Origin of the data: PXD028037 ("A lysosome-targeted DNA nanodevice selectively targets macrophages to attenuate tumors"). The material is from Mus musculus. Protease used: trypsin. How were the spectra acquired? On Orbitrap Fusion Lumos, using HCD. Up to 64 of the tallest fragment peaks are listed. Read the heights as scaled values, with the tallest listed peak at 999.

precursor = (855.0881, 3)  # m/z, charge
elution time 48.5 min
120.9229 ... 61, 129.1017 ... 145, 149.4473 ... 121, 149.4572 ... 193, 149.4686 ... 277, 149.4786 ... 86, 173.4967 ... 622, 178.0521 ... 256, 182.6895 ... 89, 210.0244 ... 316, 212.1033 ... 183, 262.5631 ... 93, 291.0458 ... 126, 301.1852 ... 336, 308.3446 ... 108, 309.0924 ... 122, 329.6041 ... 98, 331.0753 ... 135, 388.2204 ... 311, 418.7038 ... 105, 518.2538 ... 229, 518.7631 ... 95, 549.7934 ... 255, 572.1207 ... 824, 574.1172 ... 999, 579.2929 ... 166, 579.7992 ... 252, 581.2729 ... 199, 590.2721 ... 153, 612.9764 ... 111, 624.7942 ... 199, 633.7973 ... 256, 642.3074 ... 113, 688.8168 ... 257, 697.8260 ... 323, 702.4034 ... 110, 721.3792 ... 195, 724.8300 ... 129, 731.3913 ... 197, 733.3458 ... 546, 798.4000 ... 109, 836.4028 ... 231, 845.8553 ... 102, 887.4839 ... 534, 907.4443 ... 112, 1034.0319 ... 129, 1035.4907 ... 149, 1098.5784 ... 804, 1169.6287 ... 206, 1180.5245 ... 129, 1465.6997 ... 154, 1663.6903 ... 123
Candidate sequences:
1. REHANIDAQSGSQAPNPSTTISPGK - 90%
PTMs: none | Monoisotopic mass: 2562.2423 Da | Matched intensity: 49% | Bond coverage: 11 of 24 | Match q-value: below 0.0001 | From protein: NAD-dependent protein deacetylase sirtuin-2 (Sirt2, Q8VDQ8) | Species: Mus musculus | Precursor neutral mass: 2562.242 Da | Residues whose order the peaks leave open: R1-I6, S10-G11, P15-N16, P17-I21, P23-K25
Peak identities: 301.1852 y(3) | 388.2204 y(4) | 887.4839 y(9) | 1098.5784 y(11) | 549.7934 y(11)++ | 1169.6287 y(12) | 721.3792 b(6) | 836.4028 b(7) | 418.7038 b(7)++ | 907.4443 b(8) | 1035.4907 b(9) | 518.2538 b(9)++ | 590.2721 b(11)++ | 633.7973 b(12)++ | 697.8260 b(13)++ | 1465.6997 b(14) | 733.3458 b(14)++ | 129.1017 y(1)-H2O | 581.2729 b(11)-H2O++ | 624.7942 b(12)-H2O++ | 688.8168 b(13)-H2O++ | 724.8300 b(14)-NH3++ | 212.1033 internal-PN